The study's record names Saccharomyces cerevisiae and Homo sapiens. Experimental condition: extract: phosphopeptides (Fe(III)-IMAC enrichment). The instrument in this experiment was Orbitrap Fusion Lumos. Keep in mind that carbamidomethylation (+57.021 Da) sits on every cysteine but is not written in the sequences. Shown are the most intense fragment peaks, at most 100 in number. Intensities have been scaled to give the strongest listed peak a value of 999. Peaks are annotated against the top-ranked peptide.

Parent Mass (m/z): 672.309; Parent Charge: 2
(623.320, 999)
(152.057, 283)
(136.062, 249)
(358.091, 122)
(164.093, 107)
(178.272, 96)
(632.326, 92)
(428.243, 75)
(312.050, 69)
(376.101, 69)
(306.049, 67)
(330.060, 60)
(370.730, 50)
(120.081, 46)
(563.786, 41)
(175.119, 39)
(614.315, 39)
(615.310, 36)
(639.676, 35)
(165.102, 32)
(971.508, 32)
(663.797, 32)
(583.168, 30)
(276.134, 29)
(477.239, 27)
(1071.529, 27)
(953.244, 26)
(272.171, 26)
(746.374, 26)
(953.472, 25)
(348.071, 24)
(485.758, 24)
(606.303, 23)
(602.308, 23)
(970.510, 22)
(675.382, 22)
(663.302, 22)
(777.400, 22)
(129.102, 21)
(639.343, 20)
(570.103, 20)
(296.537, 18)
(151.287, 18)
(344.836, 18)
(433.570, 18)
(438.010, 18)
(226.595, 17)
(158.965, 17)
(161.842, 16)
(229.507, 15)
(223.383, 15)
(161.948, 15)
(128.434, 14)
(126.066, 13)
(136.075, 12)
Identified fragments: -
Sequence: no peptide assigned